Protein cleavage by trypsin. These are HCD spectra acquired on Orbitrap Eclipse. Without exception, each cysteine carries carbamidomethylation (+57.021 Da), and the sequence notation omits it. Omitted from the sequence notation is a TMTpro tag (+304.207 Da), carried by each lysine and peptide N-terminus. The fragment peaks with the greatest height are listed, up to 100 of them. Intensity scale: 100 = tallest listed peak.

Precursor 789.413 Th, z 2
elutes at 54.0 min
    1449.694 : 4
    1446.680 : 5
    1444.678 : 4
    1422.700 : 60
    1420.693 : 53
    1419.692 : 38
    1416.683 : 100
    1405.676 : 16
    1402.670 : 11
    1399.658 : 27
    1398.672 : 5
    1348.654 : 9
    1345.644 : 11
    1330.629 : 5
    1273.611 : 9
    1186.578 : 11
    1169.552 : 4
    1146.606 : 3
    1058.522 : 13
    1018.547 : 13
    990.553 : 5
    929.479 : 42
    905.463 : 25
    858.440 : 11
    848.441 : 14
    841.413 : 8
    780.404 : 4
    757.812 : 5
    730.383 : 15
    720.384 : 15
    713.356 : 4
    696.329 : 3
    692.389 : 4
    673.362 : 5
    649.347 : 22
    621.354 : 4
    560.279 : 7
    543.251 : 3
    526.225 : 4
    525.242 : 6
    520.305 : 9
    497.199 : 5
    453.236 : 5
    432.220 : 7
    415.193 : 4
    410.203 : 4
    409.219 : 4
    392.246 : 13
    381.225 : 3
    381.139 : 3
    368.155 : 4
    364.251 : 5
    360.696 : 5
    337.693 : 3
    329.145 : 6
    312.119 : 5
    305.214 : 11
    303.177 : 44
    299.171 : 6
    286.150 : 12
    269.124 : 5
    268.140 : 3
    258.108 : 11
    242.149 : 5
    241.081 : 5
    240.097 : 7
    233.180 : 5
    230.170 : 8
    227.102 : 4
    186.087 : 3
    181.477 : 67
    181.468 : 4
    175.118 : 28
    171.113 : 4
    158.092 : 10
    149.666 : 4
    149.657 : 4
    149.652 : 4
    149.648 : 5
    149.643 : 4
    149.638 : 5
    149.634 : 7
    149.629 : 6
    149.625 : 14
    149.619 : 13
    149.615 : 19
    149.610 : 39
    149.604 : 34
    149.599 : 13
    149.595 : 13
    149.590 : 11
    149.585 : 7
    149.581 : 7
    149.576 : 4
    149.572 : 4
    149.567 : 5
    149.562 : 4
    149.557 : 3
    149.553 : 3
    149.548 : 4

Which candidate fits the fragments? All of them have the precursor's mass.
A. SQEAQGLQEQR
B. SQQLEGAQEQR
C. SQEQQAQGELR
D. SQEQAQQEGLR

Answer A: SQEAQGLQEQR.

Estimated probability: 99%
Fragment ions: 158.092: y1-NH3, 175.118: y1, 286.150: y2-NH3, 299.171: internal QGL, 303.177: y2, 305.214: tag ion, 329.145: internal QEA, 364.251: a1, 392.246: b1, 415.193: y3-NH3, 432.220: y3, 520.305: b2, 543.251: y4-NH3, 560.279: y4, 621.354: a3, 649.347: b3, 673.362: y5, 692.389: a4, 713.356: y6-NH3, 720.384: b4, 730.383: y6, 780.404: parent-H2O 2+, 841.413: y7-NH3, 848.441: b5, 858.440: y7, 905.463: b6, 929.479: y8, 990.553: a7, 1018.547: b7, 1058.522: y9, 1146.606: b8, 1169.552: y10-NH3, 1186.578: y10